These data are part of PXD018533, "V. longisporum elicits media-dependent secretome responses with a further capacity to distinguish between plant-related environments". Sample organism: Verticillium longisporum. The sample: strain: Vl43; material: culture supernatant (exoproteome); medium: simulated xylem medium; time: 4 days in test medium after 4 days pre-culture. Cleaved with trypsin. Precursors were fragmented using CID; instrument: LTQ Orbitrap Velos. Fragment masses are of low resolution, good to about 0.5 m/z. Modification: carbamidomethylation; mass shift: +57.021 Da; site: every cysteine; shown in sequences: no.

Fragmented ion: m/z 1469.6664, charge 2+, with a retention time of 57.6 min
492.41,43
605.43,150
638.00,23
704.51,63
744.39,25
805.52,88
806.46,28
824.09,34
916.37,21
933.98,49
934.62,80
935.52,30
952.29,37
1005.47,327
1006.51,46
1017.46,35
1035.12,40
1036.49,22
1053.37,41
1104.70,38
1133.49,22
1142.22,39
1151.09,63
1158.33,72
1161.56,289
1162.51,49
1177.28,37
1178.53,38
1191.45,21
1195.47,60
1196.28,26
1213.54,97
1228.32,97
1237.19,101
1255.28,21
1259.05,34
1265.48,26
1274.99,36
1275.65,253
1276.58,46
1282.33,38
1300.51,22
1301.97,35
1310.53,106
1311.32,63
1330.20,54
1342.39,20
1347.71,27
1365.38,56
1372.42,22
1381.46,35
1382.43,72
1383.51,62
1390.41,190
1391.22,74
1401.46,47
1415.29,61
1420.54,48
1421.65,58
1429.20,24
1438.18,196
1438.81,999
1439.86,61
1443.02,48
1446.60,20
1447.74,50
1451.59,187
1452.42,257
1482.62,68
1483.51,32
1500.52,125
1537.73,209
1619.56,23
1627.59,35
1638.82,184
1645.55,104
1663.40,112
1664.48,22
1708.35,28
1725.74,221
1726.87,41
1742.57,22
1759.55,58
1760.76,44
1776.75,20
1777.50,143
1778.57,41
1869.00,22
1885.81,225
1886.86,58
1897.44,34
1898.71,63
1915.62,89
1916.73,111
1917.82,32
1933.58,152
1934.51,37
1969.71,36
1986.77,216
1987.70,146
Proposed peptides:
- SACFGDGEQTCSTVYNGVAETVLTFPK, firm, 99%
Mods: only the fixed ones | Elemental formula: C126H192N32O45S2 | Error: +0.7 ppm | Intensity explained: 67% | Bonds covered: 18 of 26 | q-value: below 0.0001 | Neutral mass: 2937.318 Da
Marked peaks: y5 at 605.43; b6 at 638.00; y6 at 704.51; y7 at 805.52; y7 iso1 at 806.46; b8 at 824.09; y8-18 at 916.37; y8 or y17-18(2+) at 934.62; b9 at 952.29; y9 at 1005.47; y9 iso1 at 1006.51; b10 at 1053.37; y10 at 1104.70; y21(2+) at 1151.09; y11 at 1161.56; y11 iso1 at 1162.51; b11-18 at 1195.47; b11 at 1213.54; y23(2+) at 1237.19; y12 at 1275.65; y12 iso1 at 1276.58; b12-18 at 1282.33; b12 at 1300.51; y24(2+) at 1310.53; y25(2+) at 1390.41; b13 at 1401.46; y13-17 at 1421.65; y13 at 1438.81; y13 iso1 at 1439.86; b14-18 at 1482.62; b14 at 1500.52; y14 at 1537.73; y15 at 1638.82; b15-18 at 1645.55; b15 at 1663.40; b15 iso1 at 1664.48; y16 at 1725.74; y16 iso1 at 1726.87; b16-18 at 1759.55; b16 at 1777.50; b16 iso1 at 1778.57; y17 at 1885.81; y17 iso1 at 1886.86; b18-18 at 1915.62; b18 at 1933.58; b18 iso1 at 1934.51; y18 or b19-18 at 1986.77